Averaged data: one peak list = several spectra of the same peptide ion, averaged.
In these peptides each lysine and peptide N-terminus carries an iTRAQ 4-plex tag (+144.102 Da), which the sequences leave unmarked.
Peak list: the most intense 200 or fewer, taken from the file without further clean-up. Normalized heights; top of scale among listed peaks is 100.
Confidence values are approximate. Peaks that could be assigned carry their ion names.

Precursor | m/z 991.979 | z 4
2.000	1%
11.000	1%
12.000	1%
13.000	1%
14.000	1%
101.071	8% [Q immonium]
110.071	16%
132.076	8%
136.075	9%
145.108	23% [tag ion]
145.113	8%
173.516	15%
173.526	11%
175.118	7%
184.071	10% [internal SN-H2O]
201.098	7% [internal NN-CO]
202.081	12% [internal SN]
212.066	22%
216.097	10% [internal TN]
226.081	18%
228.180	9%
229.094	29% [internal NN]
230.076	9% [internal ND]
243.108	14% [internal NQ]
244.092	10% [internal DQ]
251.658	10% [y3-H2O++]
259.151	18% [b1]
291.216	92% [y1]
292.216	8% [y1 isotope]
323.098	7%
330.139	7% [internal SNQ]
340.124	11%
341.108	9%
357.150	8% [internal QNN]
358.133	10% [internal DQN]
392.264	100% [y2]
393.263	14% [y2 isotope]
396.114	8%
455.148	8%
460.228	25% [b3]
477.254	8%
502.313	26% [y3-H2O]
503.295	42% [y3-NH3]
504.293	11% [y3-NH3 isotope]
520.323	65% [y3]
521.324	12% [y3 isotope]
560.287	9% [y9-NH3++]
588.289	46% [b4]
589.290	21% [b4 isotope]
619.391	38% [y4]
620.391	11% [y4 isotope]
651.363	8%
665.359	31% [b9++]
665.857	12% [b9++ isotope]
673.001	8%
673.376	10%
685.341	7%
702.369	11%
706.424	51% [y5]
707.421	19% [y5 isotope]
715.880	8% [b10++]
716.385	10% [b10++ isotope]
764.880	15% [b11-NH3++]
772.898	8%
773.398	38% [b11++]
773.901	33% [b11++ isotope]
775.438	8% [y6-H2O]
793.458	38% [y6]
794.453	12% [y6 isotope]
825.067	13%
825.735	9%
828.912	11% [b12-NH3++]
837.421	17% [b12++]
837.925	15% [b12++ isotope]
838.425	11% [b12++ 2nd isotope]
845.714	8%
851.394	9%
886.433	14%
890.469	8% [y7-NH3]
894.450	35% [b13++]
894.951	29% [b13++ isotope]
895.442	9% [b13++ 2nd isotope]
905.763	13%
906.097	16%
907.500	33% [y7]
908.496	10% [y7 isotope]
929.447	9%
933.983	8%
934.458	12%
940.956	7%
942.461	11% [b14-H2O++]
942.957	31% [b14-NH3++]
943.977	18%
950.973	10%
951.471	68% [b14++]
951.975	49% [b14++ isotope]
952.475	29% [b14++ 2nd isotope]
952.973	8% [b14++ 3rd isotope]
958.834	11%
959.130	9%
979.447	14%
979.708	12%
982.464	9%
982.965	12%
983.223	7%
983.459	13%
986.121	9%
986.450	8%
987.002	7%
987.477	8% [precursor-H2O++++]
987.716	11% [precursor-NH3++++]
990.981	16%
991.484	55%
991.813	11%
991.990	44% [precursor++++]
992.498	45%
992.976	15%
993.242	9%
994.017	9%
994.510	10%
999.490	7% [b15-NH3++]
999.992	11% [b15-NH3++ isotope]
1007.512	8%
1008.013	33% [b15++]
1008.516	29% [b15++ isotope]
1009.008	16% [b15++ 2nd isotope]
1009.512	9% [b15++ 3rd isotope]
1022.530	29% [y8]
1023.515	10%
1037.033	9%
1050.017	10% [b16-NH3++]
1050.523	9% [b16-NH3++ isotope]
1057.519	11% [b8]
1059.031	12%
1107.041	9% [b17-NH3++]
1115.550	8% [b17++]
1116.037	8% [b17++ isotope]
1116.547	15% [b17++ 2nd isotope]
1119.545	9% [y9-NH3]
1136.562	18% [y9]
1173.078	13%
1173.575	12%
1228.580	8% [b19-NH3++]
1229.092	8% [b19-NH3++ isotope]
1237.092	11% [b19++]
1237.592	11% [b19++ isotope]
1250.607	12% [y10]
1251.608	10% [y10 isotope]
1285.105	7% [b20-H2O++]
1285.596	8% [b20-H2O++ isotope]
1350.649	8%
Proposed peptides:
1. NSNQLQNNKTDQNNLTNNENQNNDNSSVQTK [0.99]
Modifications: only the fixed ones
Elemental formula: C148[13C]9H258N53[15N]3O64
Calculated mass: 3963.8868 Da
Explained intensity: 70%

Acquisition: This one is from Plasmodium falciparum. The data were collected using HCD fragmentation.